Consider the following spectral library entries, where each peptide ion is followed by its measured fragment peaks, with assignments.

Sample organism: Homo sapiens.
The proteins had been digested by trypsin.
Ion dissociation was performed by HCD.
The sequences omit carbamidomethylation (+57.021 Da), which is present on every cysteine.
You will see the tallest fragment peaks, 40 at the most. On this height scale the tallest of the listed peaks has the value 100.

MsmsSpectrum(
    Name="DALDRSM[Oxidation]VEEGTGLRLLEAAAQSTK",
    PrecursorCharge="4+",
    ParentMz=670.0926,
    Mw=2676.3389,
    peakList={101.071: (12, "immonium Q"), 102.055: (29, "immonium E"), 120.081: 41, 129.102: (30, "y1-H2O"), 130.086: (18, "y1-NH3"), 136.076: 31, 141.066: 16, 147.113: (31, "y1"), 159.077: (100, "a2"), 159.113: 28, 187.072: (62, "b2"), 187.108: 14, 201.124: 13, 335.192: (17, "y3"), 403.178: (15, "b7++"), 534.285: (15, "y5"), 605.332: 13, 619.282: 12, 624.359: 11, 676.360: (18, "y7"), 679.395: (25, "y13++"), 729.919: (20, "y14++"), 758.429: (90, "y15++"), 772.072: 12, 772.405: 24, 787.407: 13, 793.405: (39, "y22+++"), 805.343: 34, 806.357: 11, 809.767: 23, 813.947: (15, "y16-H2O++"), 814.445: (18, "y16-NH3++"), 822.950: (64, "y16++"), 825.097: 24, 831.100: (68, "y23+++"), 847.416: 14, 878.465: (15, "y17-H2O++"), 887.471: (39, "y17++"), 897.951: 11, 904.421: (24, "b8")}
)
Confidence: near certain, 99%